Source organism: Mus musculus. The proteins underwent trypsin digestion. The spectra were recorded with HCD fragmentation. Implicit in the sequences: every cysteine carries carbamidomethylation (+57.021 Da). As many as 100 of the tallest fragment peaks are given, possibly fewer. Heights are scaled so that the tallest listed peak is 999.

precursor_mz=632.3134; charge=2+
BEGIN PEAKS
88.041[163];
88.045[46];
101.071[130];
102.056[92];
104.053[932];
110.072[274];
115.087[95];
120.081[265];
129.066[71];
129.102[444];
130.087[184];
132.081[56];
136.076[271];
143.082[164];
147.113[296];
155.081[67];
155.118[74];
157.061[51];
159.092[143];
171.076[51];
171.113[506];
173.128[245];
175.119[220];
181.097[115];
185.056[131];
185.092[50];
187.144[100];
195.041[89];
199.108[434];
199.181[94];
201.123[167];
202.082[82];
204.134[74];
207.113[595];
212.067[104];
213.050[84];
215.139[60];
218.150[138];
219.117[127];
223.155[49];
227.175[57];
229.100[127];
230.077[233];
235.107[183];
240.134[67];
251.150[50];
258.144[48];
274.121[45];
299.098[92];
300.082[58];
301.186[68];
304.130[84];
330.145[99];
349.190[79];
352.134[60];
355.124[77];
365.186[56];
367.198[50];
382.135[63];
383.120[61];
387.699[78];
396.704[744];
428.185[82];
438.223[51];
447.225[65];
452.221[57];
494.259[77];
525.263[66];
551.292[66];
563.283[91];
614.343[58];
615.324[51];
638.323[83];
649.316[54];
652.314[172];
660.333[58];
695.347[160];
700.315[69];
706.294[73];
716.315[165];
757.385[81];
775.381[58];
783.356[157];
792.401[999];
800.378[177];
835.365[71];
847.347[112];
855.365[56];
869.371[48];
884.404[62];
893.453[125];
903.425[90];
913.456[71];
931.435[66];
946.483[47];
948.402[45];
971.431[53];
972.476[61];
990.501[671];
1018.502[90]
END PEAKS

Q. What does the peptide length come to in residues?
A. A total of 13 residues.

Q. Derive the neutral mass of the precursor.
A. A neutral mass of 1262.612 Da follows from (m/z − 1.00728) × 2.

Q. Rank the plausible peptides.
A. AAMPTPGSTAGFR
Posterior probability: 99%

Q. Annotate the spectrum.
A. Imm-M = 104.053; a2 = 115.087; Imm-F = 120.081; b2 = 143.082; y1 = 175.119; b3 = 274.121; y8-H2O^2 = 387.699; y8^2 = 396.704; y9-H2O^2 = 438.223; y9^2 = 447.225; y5 = 551.292; y6 = 638.323; y7 = 695.347; y8-NH3 = 775.381; y8 = 792.401; y9 = 893.453; y10 = 990.501

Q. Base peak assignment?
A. The peak at m/z 792.401 belongs to y8, i.e. the last 8 residues (PGSTAGFR), charge 1+.

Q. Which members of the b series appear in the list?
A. b2 and b3.